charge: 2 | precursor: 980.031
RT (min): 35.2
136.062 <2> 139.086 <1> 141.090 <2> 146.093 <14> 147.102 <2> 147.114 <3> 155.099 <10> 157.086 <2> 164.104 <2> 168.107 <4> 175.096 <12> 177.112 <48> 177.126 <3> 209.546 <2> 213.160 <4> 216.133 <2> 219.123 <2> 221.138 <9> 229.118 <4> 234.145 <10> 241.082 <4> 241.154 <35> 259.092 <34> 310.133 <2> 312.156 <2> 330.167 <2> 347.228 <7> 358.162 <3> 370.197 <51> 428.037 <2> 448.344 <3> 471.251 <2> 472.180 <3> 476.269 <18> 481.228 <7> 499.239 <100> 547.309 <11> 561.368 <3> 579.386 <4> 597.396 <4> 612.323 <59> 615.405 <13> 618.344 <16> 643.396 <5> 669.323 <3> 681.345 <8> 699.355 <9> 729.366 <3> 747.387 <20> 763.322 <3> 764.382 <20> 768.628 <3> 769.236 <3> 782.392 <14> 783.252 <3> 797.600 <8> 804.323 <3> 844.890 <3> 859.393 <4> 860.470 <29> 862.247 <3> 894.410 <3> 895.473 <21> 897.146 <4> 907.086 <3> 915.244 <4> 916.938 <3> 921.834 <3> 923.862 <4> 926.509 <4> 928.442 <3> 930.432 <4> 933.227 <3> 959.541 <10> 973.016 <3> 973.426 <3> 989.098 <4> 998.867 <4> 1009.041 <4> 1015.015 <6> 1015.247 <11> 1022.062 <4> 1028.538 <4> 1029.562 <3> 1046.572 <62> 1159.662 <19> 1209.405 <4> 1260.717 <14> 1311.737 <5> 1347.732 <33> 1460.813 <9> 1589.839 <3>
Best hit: (fo)-LVEELSTLSVLEAAELSK, 0.90
Calculated mass: 1958.0460 Da; Intensity explained: 65%; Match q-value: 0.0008; Source protein: Large ribosomal subunit protein bL12 (rplL, B8GZW2); Position in protein: 7-24; Taxon: Caulobacter vibrioides
Annotated peaks: 147.11 y1, 234.15 y2, 347.23 y3, 476.27 y4, 547.31 y5, 618.34 y6, 747.39 y7, 860.47 y8, 959.54 y9, 1046.57 y10, 1159.66 y11, 1347.73 y13, 1460.81 y14, 241.15 b2, 370.20 b3, 499.24 b4, 612.32 b5, 699.36 b6, 216.13 y2-H2O, 481.23 b4-H2O, 681.35 b6-H2O, 782.39 b7-H2O, 895.47 b8-H2O, 213.16 a2, 229.12 VE internal, 241.08 EE-H2O internal, 259.09 EE internal, 312.16 ELS-H2O internal, 330.17 ELS internal, 358.16 VEE internal

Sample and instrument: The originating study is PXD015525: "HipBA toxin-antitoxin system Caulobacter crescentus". Organism of origin: Caulobacter vibrioides NA1000. The study examines three hipBA toxin-antitoxin modules in Caulobacter crescentus and their role in antibiotic persistence and phosphorylation of aminoacyl-tRNA synthetases. These runs are an initial phosphoproteome of unstressed wild-type NA1000 in exponential growth, analysed as strong cation exchange fractions enriched for phosphopeptides. The sample: strain: NA1000; material: cells; genotype: wild type; time: exponential phase; medium: PYE; extract: SCX fraction, IMAC phosphopeptide enrichment. Proteolytic enzyme: trypsin. Spectra were recorded on Q Exactive using HCD fragmentation.